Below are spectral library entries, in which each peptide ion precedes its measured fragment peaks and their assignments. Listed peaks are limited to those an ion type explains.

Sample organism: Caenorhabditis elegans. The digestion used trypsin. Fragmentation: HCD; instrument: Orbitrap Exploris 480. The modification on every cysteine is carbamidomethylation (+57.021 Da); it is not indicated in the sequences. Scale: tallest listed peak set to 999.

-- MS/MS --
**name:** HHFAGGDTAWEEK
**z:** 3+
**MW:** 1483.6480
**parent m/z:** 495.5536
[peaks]
> 120.0800[286] = F immonium
> 129.1008[267] = y1-H2O
> 147.1116[153] = y1
> 159.0889[265] = W immonium
> 275.1225[351] = b2
> 275.6298[125] = b5^2
> 276.1553[135] = y2
> 287.6309[999] = y4-NH3^2
> 387.1871[151] = y3-H2O
> 403.1742[158] = b8-H2O^2
> 404.1805[176] = b3-H2O
> 422.1931[137] = b3
> 489.5585[322] = prec-H2O^3
> 574.2542[379] = y4-NH3
> 591.2719[405] = y4
> 662.3126[227] = y5
> 722.3035[171] = b7
Certainty: fairly confident, 90%